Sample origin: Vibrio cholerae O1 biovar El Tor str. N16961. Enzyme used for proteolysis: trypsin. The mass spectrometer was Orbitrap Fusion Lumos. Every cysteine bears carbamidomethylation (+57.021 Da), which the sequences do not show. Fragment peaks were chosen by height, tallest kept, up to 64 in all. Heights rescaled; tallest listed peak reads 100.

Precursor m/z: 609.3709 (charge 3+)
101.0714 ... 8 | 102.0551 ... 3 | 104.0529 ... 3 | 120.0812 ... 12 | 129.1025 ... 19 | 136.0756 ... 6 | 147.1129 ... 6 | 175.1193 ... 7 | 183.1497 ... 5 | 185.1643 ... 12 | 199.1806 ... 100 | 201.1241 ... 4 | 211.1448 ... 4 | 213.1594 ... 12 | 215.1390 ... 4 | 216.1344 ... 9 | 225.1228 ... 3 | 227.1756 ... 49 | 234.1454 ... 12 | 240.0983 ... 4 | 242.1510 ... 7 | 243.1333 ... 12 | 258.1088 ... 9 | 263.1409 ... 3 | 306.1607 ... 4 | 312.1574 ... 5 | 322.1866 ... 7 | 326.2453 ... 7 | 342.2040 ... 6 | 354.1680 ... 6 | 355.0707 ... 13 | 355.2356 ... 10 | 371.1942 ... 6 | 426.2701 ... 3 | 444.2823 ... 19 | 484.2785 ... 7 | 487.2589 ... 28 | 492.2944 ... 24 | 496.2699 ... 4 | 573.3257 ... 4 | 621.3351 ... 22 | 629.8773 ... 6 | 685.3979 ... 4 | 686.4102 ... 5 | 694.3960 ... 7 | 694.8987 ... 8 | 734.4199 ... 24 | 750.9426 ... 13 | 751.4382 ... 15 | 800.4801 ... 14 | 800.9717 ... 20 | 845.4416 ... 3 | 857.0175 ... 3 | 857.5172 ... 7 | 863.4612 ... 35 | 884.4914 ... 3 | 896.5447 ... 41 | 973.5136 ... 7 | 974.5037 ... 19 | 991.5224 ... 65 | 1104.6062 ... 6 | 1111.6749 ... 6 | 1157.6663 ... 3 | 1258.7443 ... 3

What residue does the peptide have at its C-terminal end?
Lysine [K].

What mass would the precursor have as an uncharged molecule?
Mass (neutral) 1825.091 Da, computed as (m/z − 1.00728) × 3.

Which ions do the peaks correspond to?
- y1 +K, 147.1129
- y2 +S, 234.1454
- y4 +PL, 444.2823
- y5 +E, 573.3257
- y6 +L, 686.4102
- y8 +PI, 896.5447
- y10 +SK, 1111.6749
- y11 +F, 1258.7443
- y11++, 629.8773
- y12++ +E, 694.3960
- y13++ +L, 750.9426
- y14++ +V, 800.4801
- y15++ +L, 857.0175
- b2 +LL, 227.1756
- b3 +V, 326.2453
- y1-H2O, 129.1025
- y2-H2O, 216.1344
- y4-H2O, 426.2701
- y12-H2O++, 685.3979
- a2, 199.1806
- PI-CO internal, 183.1497
- LV-CO internal, 185.1643
- LS internal, 201.1241
- PI internal, 211.1448
- LV internal, 213.1594
- LE-CO internal, 215.1390
- LE-H2O internal, 225.1228
- LE internal, 243.1333
- VLE internal, 342.2040
- imm. E, 102.0551
- imm. F, 120.0812
- y12++ iso1, 694.8987
- y13++ iso1, 751.4382

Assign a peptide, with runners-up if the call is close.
{"LLVLEFSKPILEPLSK": "confident"}
Likely co-fragmented peptide: IIQELEGLFR, 2+, precursor 609.35. Ions: y1 175.1193, y2 322.1866, b3 355.2356, b4 484.2785, y4 492.2944, y5 621.3351, y6 734.4199, y7 863.4612, y8 991.5224, y9 1104.6062